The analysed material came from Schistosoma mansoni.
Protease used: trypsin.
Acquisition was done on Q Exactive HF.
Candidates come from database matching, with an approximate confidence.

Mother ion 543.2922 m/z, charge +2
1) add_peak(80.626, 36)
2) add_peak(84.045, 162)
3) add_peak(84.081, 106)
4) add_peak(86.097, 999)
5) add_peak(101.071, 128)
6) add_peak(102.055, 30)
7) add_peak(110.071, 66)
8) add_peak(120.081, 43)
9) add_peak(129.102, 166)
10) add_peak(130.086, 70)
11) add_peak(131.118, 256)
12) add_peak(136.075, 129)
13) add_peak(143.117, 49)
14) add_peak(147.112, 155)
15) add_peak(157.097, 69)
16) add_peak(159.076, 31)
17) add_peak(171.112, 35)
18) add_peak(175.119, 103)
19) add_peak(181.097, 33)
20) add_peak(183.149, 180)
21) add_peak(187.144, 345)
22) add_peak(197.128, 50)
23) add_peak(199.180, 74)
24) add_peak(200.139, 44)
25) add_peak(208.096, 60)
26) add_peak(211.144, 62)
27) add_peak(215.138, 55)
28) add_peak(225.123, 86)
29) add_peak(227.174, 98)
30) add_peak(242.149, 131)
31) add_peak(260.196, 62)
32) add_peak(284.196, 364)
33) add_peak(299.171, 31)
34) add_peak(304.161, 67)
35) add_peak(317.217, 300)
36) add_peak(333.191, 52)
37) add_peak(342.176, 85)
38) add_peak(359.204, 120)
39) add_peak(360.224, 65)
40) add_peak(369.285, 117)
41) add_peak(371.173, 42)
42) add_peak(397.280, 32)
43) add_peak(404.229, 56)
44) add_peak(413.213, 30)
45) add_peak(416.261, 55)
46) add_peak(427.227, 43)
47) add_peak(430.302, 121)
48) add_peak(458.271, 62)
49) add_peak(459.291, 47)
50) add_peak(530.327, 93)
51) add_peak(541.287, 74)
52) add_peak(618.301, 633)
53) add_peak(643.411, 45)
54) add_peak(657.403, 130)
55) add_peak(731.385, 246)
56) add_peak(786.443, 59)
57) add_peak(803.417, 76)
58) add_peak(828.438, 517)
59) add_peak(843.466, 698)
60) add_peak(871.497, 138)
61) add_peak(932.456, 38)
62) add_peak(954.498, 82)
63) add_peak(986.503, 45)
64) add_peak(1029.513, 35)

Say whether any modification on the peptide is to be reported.
Yes, the peptide bears carbamidomethylation on C6.

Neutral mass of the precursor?
It comes to 1084.570 Da, via (m/z − 1.00728) × 2.

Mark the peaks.
175.12 (y1+), 359.20 (y3+), 458.27 (y4+), 618.30 (y5+), 731.39 (y6+), 828.44 (y7+), 986.50 (y9+), 157.10 (b2+), 342.18 (y3-NH3+), 129.10 (a2+), 371.17 (int. PIC(cam)), 86.10 (L/I immonium)

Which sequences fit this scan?
VGTPIC(cam)VPSR
Reliability: near certain
Looks chimeric with: LQQNDPEYVHAWK, 3+, precursor 543.27. Ions: 147.11 (y1+), 242.15 (b2+), 333.19 (y2+), 404.23 (y3+), 541.29 (y4+), 803.42 (y6+), 932.46 (y7+), 1029.51 (y8+)